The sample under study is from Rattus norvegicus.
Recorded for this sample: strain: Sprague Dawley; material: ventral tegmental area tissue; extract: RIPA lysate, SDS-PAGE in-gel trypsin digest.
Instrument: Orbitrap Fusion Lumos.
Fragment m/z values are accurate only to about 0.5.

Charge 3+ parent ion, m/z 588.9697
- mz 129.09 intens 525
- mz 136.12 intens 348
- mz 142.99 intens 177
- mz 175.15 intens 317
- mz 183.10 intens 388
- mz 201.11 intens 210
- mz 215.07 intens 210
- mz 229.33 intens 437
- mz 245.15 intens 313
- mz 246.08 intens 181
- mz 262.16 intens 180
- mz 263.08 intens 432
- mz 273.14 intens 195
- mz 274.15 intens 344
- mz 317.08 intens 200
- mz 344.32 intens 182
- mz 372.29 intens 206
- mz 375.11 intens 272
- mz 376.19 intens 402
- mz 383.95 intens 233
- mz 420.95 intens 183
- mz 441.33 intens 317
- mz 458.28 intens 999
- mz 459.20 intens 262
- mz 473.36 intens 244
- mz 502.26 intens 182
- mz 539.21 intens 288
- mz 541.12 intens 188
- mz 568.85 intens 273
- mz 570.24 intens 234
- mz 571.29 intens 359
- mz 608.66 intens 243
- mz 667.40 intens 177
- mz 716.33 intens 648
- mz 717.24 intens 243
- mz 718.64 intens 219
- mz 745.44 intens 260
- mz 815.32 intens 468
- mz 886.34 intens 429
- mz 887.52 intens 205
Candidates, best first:
#1 DM(+15.99)LYQVLAVEEPSVR	0.99
Chemical formula: C77H125N19O26S | Theoretical neutral mass: 1763.8764 Da | Mass error: +6.2 ppm | Matched intensity: 48% | Cleavages seen: 10 of 14 | Measured neutral mass: 1763.887 Da
Explained peaks: y4 (458.28), y6 (716.33), y7 (815.32), b2 (263.08), y8 (886.34), b3 (376.19), immonium Y (136.12), y2 (274.15), y1 (175.15), b4 (539.21), y4 iso1 (459.20), y6 iso1 (717.24), y5-NH3 (570.24), y8 iso1 (887.52), b5 (667.40)